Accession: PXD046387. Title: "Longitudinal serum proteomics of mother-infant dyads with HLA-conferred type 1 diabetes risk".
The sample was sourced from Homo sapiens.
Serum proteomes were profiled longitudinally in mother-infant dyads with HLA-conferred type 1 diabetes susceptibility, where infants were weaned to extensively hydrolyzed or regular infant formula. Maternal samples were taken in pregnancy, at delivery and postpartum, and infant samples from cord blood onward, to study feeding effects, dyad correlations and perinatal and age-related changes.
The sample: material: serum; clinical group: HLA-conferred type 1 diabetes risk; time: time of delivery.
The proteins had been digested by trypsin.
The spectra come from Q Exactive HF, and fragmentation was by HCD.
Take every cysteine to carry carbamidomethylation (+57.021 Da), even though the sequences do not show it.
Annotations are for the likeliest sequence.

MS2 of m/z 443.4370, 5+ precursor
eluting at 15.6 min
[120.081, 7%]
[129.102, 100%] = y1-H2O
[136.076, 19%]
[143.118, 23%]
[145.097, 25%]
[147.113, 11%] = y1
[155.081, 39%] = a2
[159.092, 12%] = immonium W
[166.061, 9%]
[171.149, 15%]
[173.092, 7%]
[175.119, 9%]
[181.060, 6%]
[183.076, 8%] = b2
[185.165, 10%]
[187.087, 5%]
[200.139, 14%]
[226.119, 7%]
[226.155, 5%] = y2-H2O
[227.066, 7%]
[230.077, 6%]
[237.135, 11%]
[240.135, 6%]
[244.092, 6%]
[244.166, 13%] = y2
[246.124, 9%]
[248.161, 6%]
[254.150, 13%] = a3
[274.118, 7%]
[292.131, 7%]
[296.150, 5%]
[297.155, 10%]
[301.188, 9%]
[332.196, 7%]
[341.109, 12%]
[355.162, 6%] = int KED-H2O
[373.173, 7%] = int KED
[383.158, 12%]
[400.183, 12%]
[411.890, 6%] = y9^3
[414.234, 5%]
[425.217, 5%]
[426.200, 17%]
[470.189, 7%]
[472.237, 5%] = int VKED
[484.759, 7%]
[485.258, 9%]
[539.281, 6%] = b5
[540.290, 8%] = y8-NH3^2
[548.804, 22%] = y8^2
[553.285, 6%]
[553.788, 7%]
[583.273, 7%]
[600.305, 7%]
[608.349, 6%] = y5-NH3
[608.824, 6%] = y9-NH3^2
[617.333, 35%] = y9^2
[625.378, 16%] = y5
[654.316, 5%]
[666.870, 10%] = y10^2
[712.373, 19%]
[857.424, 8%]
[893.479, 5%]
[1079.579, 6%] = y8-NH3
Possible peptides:
#1 (pyro)-EAVKEDNLVHWERPQRPK, 70%
#2 none of these, 30%
Observed mass: 2212.149 Da